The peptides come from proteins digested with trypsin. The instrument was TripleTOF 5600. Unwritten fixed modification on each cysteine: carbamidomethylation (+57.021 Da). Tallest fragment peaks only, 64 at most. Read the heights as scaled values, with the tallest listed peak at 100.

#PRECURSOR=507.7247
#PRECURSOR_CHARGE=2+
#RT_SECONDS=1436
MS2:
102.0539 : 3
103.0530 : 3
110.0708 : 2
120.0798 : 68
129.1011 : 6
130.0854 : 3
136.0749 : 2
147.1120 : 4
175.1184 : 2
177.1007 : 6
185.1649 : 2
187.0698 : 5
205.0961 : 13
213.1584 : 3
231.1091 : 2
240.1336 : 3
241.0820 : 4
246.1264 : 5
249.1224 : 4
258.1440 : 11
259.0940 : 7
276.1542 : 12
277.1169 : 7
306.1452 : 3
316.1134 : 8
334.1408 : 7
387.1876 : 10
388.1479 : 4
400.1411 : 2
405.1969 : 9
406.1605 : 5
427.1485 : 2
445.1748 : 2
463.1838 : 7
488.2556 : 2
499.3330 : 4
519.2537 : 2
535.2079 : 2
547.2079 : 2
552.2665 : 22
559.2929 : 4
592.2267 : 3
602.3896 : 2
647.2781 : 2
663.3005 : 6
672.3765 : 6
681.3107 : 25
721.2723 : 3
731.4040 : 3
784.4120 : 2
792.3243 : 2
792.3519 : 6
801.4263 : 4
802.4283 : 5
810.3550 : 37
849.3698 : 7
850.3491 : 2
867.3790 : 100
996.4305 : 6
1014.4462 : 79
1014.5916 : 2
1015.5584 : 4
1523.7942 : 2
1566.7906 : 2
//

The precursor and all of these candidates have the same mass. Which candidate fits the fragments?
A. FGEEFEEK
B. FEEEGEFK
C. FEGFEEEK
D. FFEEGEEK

A fits best. Per candidate, the matched b and y ions number 10 for A, 7 for B, 7 for C and 4 for D.

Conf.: 0.99
Peak assignments: {"Imm-E": 102.0539, "Imm-F": 120.0798, "y1-H2O": 129.1011, "y1-NH3": 130.0854, "y1": 147.1120, "a2": 177.1007, "internal-GE": 187.0698, "b2": 205.0961, "internal-EE-H2O": 241.0820, "internal-EF-CO": 249.1224, "y2-H2O": 258.1440, "internal-EE": 259.0940, "y2": 276.1542, "internal-EF": 277.1169, "a3": 306.1452, "internal-GEE": 316.1134, "b3": 334.1408, "y3-H2O": 387.1876, "internal-EEF-H2O": 388.1479, "y3": 405.1969, "internal-EEF": 406.1605, "b4-H2O": 445.1748, "b4": 463.1838, "internal-EEFE": 535.2079, "y4": 552.2665, "y5-H2O": 663.3005, "y5": 681.3107, "b6-H2O": 721.2723, "y6-H2O": 792.3519, "y6": 810.3550, "y7-H2O": 849.3698, "y7-NH3": 850.3491, "y7": 867.3790, "prec": 1014.4462}